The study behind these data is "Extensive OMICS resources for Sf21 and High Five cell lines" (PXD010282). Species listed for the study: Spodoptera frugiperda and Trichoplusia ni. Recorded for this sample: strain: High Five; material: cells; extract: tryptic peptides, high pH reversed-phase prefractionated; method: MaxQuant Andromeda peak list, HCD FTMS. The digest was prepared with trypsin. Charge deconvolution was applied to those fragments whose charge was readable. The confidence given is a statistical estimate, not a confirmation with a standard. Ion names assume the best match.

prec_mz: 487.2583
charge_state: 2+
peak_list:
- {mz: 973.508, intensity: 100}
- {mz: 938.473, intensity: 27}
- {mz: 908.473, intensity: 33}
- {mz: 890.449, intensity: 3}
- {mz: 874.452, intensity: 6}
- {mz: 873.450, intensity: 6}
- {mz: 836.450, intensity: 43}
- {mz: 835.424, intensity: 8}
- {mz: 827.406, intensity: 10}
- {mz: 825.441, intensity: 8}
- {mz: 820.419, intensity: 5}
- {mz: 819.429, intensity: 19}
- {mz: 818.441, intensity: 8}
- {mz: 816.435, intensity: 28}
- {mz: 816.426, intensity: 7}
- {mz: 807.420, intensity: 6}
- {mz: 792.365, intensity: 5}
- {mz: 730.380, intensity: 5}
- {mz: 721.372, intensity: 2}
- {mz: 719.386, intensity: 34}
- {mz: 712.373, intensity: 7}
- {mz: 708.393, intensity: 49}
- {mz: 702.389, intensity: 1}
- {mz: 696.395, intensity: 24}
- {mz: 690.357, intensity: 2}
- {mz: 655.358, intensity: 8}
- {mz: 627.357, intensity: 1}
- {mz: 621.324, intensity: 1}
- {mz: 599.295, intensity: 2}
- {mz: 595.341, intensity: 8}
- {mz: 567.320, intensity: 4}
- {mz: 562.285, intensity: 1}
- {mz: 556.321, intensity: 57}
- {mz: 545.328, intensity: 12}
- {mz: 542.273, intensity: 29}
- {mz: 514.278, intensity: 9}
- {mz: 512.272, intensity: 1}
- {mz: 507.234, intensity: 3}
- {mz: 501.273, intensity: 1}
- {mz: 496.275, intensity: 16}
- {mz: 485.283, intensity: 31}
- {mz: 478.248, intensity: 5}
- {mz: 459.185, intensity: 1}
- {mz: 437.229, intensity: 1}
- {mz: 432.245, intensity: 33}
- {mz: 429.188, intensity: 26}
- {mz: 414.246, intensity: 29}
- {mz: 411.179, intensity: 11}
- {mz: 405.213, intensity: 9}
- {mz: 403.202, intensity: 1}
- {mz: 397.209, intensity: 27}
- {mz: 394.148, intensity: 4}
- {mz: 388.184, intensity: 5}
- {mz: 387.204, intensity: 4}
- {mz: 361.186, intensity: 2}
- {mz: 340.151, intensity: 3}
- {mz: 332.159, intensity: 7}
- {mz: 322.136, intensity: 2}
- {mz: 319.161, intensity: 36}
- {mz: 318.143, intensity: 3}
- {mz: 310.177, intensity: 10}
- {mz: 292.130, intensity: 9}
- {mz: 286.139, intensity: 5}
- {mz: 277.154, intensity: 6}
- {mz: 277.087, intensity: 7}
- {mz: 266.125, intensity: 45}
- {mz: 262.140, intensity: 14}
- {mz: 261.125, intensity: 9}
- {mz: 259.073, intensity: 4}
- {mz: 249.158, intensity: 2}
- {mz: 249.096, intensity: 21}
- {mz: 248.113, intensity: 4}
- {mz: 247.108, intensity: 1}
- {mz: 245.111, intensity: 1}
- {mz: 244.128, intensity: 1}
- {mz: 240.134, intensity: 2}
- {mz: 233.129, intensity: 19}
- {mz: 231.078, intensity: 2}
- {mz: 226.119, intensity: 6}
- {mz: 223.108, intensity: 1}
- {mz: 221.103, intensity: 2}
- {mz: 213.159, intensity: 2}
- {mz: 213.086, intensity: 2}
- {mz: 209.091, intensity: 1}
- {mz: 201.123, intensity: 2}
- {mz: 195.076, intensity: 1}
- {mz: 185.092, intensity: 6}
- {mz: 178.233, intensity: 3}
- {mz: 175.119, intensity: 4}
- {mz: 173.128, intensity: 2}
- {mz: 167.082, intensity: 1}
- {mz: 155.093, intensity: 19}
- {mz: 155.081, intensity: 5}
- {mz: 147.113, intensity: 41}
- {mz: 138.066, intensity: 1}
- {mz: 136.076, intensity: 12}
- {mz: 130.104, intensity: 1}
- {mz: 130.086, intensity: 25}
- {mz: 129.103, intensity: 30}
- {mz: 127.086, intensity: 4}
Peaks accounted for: 973.508 precursor | 708.393 y_6 | 266.125 b_2 | 836.450 y_7 | 147.113 y_1 | 319.161 y_3 | 432.245 y_4 | 129.103 y_1-H2O | 542.273 b_4 | 429.188 b_3 | 130.086 y_1-NH3 | 249.096 b_2-NH3 | 819.429 y_7-NH3 | 262.140 y_2 | 545.328 y_5 | 136.076 imm(Y) | 411.179 b_3-H2O | 827.406 b_7 | 405.213 internal QYI | 514.278 a_4 | 655.358 b_5 | 818.441 y_7-H2O | 712.373 b_6 | 286.139 internal LGD | 478.248 precursor-H2O++ | 248.113 b_2-H2O | 245.111 y_2-NH3 | 244.128 y_2-H2O | 627.357 a_5 | 130.104 y_1-H2O M+1
Assignment: HQYILGDK
Estimated confidence: 99%
Bond coverage: 7 of 7
From protein: Methionine--tRNA ligase, cytoplasmic (LOC113507470, A0A7E5X122)
Residues whose order the peaks leave open: none